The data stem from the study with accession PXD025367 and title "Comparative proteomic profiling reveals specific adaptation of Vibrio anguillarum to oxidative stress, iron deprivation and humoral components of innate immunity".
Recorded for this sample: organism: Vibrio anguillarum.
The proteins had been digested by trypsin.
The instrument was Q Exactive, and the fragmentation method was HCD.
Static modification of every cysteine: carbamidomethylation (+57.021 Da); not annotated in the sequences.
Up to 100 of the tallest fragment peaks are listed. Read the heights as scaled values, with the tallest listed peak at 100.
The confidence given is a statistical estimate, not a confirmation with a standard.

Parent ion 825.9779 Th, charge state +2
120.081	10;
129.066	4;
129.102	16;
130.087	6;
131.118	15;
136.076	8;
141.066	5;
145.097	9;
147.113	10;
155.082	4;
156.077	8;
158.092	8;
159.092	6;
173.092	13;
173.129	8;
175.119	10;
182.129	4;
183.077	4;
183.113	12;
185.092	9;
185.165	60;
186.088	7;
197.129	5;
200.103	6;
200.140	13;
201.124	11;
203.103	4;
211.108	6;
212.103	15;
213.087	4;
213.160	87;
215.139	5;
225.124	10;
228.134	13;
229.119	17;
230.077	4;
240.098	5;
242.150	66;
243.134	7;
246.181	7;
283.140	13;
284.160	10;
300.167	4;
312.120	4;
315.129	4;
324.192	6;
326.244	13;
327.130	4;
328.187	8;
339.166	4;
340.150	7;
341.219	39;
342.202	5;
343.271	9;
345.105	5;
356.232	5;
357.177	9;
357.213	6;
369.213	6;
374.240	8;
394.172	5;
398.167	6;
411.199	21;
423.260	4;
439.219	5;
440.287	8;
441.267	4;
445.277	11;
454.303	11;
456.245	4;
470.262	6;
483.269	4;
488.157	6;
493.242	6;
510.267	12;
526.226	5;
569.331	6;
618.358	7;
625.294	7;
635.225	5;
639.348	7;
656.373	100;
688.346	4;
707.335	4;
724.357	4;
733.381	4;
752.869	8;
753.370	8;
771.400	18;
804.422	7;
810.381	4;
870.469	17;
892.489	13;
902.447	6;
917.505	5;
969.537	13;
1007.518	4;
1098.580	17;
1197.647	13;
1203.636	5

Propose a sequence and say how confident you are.
IVLQVEVVDPNAQVK, 99%

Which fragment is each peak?
y(1) (147.113), y(2) (246.181), y(3) (374.240), y(4) (445.277), y(6) (656.373), y(7) (771.400), y(8) (870.469), y(9) (969.537), y(10) (1098.580), y(11) (1197.647), b(2) (213.160), b(3) (326.244), b(4) (454.303), y(1)-H2O (129.102), y(1)-NH3 (130.087), y(3)-H2O (356.232), y(3)-NH3 (357.213), y(6)-NH3 (639.348), a(2) (185.165), int PNA (283.140), int DPN (327.130), int VEV (328.187), int QVE-H2O (339.166), int VLQ (341.219), int QVE (357.177), int DPNA (398.167), int PNAQ (411.199), int VLQV (440.287), int QVEV (456.245), int LQVE (470.262), int PNAQV (510.267)

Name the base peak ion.
The ion observed at m/z 656.373 is y(6). It represents the last 6 residues (PNAQVK), charge 1+.